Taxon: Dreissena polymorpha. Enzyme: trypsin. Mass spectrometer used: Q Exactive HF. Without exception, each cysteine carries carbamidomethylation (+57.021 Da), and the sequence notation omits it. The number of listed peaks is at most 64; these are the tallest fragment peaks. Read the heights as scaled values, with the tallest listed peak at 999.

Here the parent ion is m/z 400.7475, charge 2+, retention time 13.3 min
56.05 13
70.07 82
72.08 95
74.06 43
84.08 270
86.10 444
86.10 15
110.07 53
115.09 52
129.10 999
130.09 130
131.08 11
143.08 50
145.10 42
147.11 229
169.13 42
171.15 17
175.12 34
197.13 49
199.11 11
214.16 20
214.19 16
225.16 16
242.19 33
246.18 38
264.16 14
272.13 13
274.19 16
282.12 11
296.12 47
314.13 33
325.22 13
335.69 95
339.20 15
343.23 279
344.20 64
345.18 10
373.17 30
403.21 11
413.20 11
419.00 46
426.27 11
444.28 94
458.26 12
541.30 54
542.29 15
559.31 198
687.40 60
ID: LKDTPVK
Posterior probability: 99%
Monoisotopic mass: 799.4804 Da
Precursor mass error: +0.1 ppm
Bonds covered: 6 of 6
Observed mass: 799.480 Da
Peaks accounted for: 129.10 y1-H2O | 86.10 immonium L/I | 343.23 y3 | 84.08 immonium K-NH3 | 147.11 y1 | 559.31 y5 | 130.09 y1-NH3 | 72.08 immonium V | 335.69 y6-NH3^2+ | 444.28 y4 | 70.07 immonium P | 344.20 y6^2+ | 687.40 y6 | 541.30 y5-H2O | 197.13 internal PV | 296.12 internal DTP-H2O | 74.06 immonium T | 169.13 internal PV-CO | 246.18 y2 | 242.19 b2 | 314.13 internal DTP | 225.16 b2-NH3 | 542.29 y5-NH3 | 339.20 b3-H2O | 325.22 y3-H2O | 458.26 b4 | 426.27 y4-H2O | 199.11 internal TP | 413.20 internal DTPV | 345.18 internal KDT